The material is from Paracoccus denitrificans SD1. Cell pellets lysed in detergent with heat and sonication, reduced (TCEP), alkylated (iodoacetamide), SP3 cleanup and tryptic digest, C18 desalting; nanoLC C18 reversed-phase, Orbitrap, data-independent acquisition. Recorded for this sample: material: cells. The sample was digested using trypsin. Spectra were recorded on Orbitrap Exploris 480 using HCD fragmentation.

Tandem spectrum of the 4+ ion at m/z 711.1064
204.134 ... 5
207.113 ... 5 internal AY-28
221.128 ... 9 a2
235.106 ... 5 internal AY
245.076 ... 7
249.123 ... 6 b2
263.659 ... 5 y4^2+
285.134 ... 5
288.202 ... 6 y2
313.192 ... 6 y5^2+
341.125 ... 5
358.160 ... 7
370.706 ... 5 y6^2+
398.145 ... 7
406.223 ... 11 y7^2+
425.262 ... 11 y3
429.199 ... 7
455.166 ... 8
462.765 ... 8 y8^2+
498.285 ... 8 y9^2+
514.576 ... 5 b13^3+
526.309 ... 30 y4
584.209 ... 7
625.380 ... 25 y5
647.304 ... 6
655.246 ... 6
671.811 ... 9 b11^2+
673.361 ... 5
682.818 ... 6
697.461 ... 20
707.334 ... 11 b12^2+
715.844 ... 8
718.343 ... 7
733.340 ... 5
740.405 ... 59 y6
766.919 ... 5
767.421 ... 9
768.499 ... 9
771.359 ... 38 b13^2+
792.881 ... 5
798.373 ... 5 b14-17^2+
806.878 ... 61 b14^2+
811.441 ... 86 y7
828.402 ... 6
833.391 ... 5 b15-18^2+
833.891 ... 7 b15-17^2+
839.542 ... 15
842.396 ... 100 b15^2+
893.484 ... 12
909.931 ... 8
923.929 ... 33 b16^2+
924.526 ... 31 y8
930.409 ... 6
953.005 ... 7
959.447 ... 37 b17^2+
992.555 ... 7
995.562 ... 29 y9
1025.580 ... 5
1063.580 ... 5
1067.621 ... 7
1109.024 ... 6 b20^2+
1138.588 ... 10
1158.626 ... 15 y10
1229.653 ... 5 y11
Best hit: FTDWSHRPLSDAQAAYALADVTHLR
Confidence in the match: high
PTMs: none | Chemical formula: C127H189N37O38 | Mass error: -1.0 ppm | Explained intensity: 74% | Protein: Ribonuclease D (rnd, A1B391) | Residues: 156-180 | Precursor neutral mass: 2840.396 Da | Order not fixed by the main ion series: F1-T2, D3-D11, L24-R25
Probable second peptide in the scan: DELAVSFVQSIGR (2+, m/z 710.87): 245.076 b2, 358.160 b3, 429.199 b4, 893.484 y8, 992.555 y9